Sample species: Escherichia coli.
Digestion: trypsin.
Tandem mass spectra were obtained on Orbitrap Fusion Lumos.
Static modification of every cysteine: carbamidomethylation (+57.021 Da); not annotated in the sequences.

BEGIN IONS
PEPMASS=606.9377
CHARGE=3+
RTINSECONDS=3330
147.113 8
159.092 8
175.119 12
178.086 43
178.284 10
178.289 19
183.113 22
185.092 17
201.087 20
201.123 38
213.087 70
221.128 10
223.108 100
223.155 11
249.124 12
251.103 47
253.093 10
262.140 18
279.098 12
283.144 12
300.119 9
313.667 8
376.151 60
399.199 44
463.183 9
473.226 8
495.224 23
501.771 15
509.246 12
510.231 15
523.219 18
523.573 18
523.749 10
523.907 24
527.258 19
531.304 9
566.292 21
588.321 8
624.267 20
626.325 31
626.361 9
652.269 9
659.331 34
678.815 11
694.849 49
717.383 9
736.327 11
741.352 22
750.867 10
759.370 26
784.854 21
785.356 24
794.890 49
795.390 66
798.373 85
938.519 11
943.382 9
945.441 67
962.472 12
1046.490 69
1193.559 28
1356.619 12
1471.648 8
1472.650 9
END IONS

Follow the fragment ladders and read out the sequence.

Precursor: m/z 606.9377; charge: 3+; neutral mass: 1817.791 Da.

y ladder (C-terminus first), start = water + proton (19.018):
y1 147.113: +128.095 = K
y2 262.140: +115.027 = D
y3 399.199: +137.059 = H
y4 527.258: +128.059 = Q
y5 626.325: +99.067 = V
y6 741.352: +115.027 = D
y7 798.373: +57.021 = G
y8 945.441: +147.068 = F
y9 1046.490: +101.049 = T
y10 1193.559: +147.069 = F
y11 1356.619: +163.060 = Y
y12 1471.648: +115.029 = D
Last y ion to whole peptide (MH+): 347.15 = a gap (residues unknown)

b series, reading in from the N-terminus, initial value a proton (1.007):
b2 251.103: +250.096 = a gap that could be S + Y
b4 463.183: +212.080 = a gap that could be D + P

From b 251.103, y 1471.648 and the neutral mass: 97.05 = P

These steps get as far as <250.096>PDYFTFGDVQHDK, leaving the gaps open.

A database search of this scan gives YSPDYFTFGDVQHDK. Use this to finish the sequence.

YS weighs 250.095, for the gap of 250.096.
Peptide mass: 1817.790 Da (calculated).

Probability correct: 0.99
Annotation: y1 at 147.113 | internal SP at 185.092 | internal PD at 213.087 | internal FT-CO at 221.128 | a2 at 223.108 | internal FT at 249.124 | b2 at 251.103 | internal HD at 253.093 | y2 at 262.140 | internal DY at 279.098 | internal SPD at 300.119 | y5²⁺ at 313.667 | internal PDY at 376.151 | y3 at 399.199 | b4 at 463.183 | y8²⁺ at 473.226 | y4-H2O at 509.246 | y4-NH3 at 510.231 | internal PDYF at 523.219 | y13³⁺ at 523.573 | y9²⁺ at 523.749 | y13³⁺ iso1 at 523.907 | y4 at 527.258 | internal PDYFT at 624.267 | y5 at 626.325 | y11²⁺ at 678.815 | y12²⁺ at 736.327 | y6 at 741.352 | y13²⁺ at 784.854 | y13²⁺ iso1 at 785.356 | y7 at 798.373 | y8 at 945.441 | y9 at 1046.490 | y10 at 1193.559 | y11 at 1356.619 | y12 at 1471.648 | y12 iso1 at 1472.650